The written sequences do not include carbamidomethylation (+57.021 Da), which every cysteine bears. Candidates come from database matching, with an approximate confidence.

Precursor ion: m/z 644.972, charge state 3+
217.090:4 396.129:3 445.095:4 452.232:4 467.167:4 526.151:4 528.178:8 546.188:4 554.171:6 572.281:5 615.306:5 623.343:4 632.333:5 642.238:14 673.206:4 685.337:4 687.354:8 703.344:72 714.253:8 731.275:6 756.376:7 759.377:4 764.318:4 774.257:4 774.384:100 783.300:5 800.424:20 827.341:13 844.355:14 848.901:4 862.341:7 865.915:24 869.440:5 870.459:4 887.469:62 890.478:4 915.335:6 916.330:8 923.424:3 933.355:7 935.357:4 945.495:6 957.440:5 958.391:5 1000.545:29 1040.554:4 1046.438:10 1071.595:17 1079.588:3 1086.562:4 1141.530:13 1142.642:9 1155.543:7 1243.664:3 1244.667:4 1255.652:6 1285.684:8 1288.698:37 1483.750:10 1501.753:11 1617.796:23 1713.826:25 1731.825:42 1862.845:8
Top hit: AMNDEETAALIAGGHTFGK - firm, 99%
Modified residues: none
Calculated mass: 1931.9047 Da
Matched intensity: 57%
Bond coverage: 9 of 18
Protein match: Catalase-peroxidase (katG, A0A9W4U6S2)
Residues: 269-287
Protein's organism: Periconia digitata
Observed mass: 1931.894 Da
Fragment assignments: y7 703.344, y8 +A 774.384, y9 +I 887.469, y10 +L 1000.545, y11 +A 1071.595, y12 +A 1142.642, y13 +T 1243.664, y15 +EE 1501.753, y17^2 +ND 865.915, b9 933.355, b10 +L 1046.438, y5-NH3 572.281, y7-H2O 685.337, y8-H2O 756.376, y9-H2O 869.440, y9-NH3 870.459, y15-H2O 1483.750, y17-NH3 1713.826, b6-NH3 673.206, b7-NH3 774.257, b9-H2O 915.335, b9-NH3 916.330, b11-H2O 1141.530, y13 13C 1244.667

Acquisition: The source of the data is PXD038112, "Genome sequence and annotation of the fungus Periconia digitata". The sample material stems from Periconia digitata. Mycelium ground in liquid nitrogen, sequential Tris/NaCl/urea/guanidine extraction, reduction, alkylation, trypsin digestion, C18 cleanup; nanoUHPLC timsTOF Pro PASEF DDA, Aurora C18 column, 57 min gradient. Experimental condition: strain: Y3 (CNCM I-4278); material: mycelium. The peptides come from proteins digested with trypsin. The data come from timsTOF Pro.